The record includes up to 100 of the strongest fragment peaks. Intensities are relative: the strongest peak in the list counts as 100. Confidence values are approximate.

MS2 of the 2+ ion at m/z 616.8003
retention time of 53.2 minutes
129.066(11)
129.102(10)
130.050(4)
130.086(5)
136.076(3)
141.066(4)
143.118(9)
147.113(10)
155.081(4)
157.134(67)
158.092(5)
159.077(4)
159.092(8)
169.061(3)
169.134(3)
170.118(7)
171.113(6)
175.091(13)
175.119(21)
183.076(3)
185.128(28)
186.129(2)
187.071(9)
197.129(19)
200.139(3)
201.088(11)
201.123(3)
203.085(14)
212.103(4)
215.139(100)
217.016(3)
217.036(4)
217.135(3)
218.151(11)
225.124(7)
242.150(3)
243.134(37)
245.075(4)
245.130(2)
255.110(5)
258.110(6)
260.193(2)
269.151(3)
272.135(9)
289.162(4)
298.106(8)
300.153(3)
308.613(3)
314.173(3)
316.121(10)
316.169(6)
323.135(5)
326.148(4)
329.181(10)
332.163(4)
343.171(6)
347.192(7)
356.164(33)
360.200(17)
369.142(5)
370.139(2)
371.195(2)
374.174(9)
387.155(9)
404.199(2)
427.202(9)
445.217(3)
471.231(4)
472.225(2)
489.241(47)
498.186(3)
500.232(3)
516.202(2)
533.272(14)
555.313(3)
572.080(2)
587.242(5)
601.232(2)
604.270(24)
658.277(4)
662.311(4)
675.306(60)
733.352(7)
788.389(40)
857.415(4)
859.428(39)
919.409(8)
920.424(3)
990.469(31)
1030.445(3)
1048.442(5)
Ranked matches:
  EIMALADEANR (confidence 99%)
Mods: none
Elemental formula: C50H85N15O19S
Error: -0.5 ppm
Explained intensity: 60%
Backbone bonds with an ion: 9 of 10
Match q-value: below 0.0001
Neutral mass: 1231.586 Da
Residues the ladder does not order: E1-I2
Assignments: 158.09 y1-NH3, 159.08 int AD-CO, 175.09 int MA-CO, 175.12 y1, 183.08 int EA-H2O, 187.07 int AD, 201.09 int EA, 203.09 int MA, 215.14 a2, 217.14 int IM-CO, 225.12 b2-H2O, 243.13 b2, 245.08 int DE, 245.13 int IM, 272.14 y2-NH3, 289.16 y2, 300.15 int LAD, 316.17 int IMA, 343.17 y3-NH3, 356.16 b3-H2O, 360.20 y3, 374.17 b3, 427.20 b4-H2O, 445.22 b4, 471.23 y4-H2O, 489.24 y4, 587.24 y5-NH3, 604.27 y5, 658.28 y6-NH3, 675.31 y6, 788.39 y7, 859.43 y8, 990.47 y9
Apparently also in the isolation window: ALEGEAEWEAK (2+), giving 147.11 y1, 185.13 b2, 218.15 y2, 314.17 b3, 347.19 y3, 371.20 b4, 500.23 b5, 533.27 y4, 662.31 y5, 733.35 y6

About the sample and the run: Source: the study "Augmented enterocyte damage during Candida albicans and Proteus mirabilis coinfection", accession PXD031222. The study covers Candida albicans and Proteus mirabilis HI4320. Experimental condition: strain: HI4320; medium: KBM cell culture medium; treatment: none (unconditioned medium); time: 5 h. Protein cleavage by trypsin. Measurements were performed with Q Exactive HF as the instrument.